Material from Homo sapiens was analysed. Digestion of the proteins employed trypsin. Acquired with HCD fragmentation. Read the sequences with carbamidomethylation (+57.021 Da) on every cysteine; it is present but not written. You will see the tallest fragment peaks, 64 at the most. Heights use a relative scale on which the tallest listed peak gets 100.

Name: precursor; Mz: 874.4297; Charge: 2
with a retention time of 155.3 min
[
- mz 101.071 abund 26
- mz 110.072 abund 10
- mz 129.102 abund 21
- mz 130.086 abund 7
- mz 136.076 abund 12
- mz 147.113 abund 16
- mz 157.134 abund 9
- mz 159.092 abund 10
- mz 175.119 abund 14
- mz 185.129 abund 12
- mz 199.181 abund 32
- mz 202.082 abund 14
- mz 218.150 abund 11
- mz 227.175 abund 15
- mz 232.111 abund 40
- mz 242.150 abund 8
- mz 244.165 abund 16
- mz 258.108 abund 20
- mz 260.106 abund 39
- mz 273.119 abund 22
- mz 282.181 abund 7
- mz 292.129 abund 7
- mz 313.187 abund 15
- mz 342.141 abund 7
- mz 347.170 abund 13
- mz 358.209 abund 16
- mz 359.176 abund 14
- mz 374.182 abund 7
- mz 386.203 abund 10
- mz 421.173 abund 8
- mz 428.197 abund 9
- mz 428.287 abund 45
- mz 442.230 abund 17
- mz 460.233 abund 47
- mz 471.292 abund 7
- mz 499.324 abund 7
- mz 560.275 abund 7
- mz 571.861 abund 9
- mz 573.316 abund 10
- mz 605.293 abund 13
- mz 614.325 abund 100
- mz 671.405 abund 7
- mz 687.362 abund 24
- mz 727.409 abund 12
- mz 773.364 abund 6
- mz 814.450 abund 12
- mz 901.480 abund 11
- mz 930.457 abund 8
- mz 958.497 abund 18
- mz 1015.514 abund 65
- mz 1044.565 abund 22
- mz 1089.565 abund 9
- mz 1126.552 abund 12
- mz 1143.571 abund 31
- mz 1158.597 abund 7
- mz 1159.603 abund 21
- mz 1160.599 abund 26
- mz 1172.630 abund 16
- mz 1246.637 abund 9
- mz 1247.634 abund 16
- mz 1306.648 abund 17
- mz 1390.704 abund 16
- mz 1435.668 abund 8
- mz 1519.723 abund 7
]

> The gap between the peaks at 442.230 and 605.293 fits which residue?
The residue mass of tyrosine (Y) is 163.063, which matches the gap of 163.063.

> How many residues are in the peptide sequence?
It contains 17 residues.

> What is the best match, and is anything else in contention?
1. ALQEYQGGSSLPGLGDR: almost certain

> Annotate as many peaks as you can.
imm Q 101.07
imm Y 136.08
a2 157.13
y1 175.12
b2 185.13
int(GGS) 202.08
y2-NH3 273.12
b3 313.19
y3 347.17
int(QEY) 421.17
b4 442.23
b5 605.29
y6 614.33
y7 727.41
y15-H2O 2+ 773.36
y8 814.45
y9 901.48
y10 958.50
y11 1015.51
y12-NH3 1126.55
y12 1143.57
y13 1306.65
y14 1435.67

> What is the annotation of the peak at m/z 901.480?
The annotation at m/z 901.480 is y9, which stands for the last 9 residues (SSLPGLGDR), charge 1+.

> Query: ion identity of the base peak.
That's y6 at m/z 614.325, in other words the last 6 residues (PGLGDR), charge 1+.

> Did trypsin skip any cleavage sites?
The peptide contains none.

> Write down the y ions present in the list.
y1, y3, y6, y7, y8, y9, y10, y11, y12, y13 and y14.